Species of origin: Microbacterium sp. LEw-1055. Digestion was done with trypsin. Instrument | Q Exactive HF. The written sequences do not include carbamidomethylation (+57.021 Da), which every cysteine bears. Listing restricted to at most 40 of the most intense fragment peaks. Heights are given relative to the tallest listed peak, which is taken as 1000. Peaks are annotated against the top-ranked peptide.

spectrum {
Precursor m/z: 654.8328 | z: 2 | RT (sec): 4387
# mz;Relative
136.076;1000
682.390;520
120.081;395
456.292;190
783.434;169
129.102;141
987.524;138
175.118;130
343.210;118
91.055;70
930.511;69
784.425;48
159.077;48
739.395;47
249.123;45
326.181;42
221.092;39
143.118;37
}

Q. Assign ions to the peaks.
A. imm(F) 120.081, imm(Y) 136.076, b2 159.077, y1 175.118, internal YG 221.092, internal FT 249.123, y3-17 326.181, y3 343.210, y4 456.292, y6 682.390, y7 783.434, y8 930.511, y9 987.524

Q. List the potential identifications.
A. GTYGFTPELPAR
How sure: 0.99

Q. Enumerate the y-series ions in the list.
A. y1, y3, y4, y6, y7, y8 and y9.